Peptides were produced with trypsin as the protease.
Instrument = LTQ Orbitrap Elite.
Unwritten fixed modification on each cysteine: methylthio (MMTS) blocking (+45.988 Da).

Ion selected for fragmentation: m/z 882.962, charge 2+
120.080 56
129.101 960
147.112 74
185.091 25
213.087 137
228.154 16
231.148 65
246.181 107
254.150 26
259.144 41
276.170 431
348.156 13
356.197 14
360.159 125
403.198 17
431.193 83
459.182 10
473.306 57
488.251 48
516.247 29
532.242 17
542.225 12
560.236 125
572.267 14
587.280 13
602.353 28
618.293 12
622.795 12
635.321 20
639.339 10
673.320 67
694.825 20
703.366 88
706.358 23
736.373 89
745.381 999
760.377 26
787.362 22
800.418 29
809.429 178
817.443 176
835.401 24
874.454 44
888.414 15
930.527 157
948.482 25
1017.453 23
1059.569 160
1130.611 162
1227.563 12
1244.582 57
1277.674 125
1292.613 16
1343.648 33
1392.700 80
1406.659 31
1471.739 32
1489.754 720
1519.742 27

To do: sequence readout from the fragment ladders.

For the precursor at m/z 882.962 in charge state 2+, the neutral mass is 1763.909 Da.

y ladder, read from the C-terminal end, beginning with water plus a proton (19.018):
y1 147.112: +128.094 = K
y2 246.181: +99.069 = V
y4 473.306: +227.125 = possibly A + R, or L/I + N, or Q + V
y5 602.353: +129.047 = E
y7 817.443: +215.090 = possibly N + T, or Q + S
y8 930.527: +113.084 = L/I
y9 1059.569: +129.042 = E
y10 1130.611: +71.042 = A
y11 1277.674: +147.063 = F
y12 1392.700: +115.026 = D
y13 1489.754: +97.054 = P
Spacing between the final y ion and MH+: 275.16 = possibly F + K

Take a proton (1.007) as the start and read the b series from the N-terminus:
b2 276.170: +275.163 = possibly F + K
b4 488.251: +212.081 = possibly D + P
b5 635.321: +147.070 = F
b6 706.358: +71.037 = A
b7 835.401: +129.043 = E
b8 948.482: +113.081 = L/I
b ion 1292.613: +344.131 = a stretch of undetermined residues
b ion 1406.659: +114.046 = N
b ion 1519.742: +113.083 = L/I
From: last b ion; to: whole peptide (MH+ - H2O); difference: 227.16 = possibly K + V

That gives {275.163}PDFAEL{215.090}ENLVK; these steps do not settle the rest. L stands for leucine or isoleucine, which have the same mass.

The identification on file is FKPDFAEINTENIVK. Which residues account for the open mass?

275.163 Da is FK, whose residues add up to 275.163.
215.090 Da is NT, whose residues add up to 215.091.
The whole peptide comes to 1763.909 Da, against 1763.909 measured.

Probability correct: 99%
Peaks accounted for: 147.112 is y(1) | 246.181 is y(2) | 473.306 is y(4) | 602.353 is y(5) | 817.443 is y(7) | 930.527 is y(8) | 1059.569 is y(9) | 1130.611 is y(10) | 1277.674 is y(11) | 639.339 is y(11) 2+ | 1392.700 is y(12) | 1489.754 is y(13) | 745.381 is y(13) 2+ | 809.429 is y(14) 2+ | 276.170 is b(2) | 488.251 is b(4) | 635.321 is b(5) | 706.358 is b(6) | 835.401 is b(7) | 948.482 is b(8) | 1292.613 is b(11) | 1406.659 is b(12) | 1519.742 is b(13) | 760.377 is b(13) 2+ | 129.101 is y(1)-H2O | 800.418 is y(7)-NH3 | 1471.739 is y(13)-H2O | 736.373 is y(13)-H2O 2+ | 259.144 is b(2)-NH3 | 356.197 is b(3)-NH3 | 618.293 is b(5)-NH3 | 694.825 is b(12)-H2O 2+ | 874.454 is precursor-NH3 2+ | 185.091 is int PD-CO | 213.087 is int PD | 348.156 is int FAE | 431.193 is int PDFA | 459.182 is int NTEN | 560.236 is int PDFAE | 673.320 is int PDFAEI | 120.080 is F immonium